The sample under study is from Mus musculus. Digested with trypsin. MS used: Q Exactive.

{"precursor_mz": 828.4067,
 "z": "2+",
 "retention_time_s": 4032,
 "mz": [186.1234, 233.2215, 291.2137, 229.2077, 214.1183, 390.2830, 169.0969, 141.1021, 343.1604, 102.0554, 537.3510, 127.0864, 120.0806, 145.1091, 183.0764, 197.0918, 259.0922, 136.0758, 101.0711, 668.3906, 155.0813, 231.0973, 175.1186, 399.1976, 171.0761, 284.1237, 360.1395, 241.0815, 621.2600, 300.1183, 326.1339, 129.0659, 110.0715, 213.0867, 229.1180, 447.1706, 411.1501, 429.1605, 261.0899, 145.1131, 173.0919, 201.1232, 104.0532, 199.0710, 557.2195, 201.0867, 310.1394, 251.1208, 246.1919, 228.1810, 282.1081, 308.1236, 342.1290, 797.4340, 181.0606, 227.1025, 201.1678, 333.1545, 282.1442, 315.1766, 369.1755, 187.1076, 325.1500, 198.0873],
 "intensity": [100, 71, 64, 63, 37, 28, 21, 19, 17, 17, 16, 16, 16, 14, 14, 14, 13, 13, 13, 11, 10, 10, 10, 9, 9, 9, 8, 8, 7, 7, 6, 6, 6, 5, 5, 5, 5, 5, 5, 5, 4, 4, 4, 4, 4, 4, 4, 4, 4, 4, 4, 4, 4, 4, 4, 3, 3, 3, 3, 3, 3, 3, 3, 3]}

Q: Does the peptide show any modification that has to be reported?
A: Yes, it has an iTRAQ 4-plex tag on K13.

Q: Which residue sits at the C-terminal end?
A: Lysine (K).

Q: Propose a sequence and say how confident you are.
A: NVEAQSTEEMFVK[iTRAQ4plex] 99%

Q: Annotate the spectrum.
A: 101.0711 = immonium Q, 102.0554 = immonium E, 104.0532 = immonium M, 120.0806 = immonium F, 145.1091 = whole tag, 186.1234 = a(2), 197.0918 = b(2)-NH3, 214.1183 = b(2), 291.2137 = y(1), 325.1500 = b(3)-H2O, 326.1339 = b(3)-NH3, 342.1290 = int TEE-H2O, 343.1604 = b(3), 360.1395 = int TEE, 390.2830 = y(2), 447.1706 = int STEE, 537.3510 = y(3), 668.3906 = y(4), 797.4340 = y(5)

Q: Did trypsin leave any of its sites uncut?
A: The peptide contains none.

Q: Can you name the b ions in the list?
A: b2 and b3.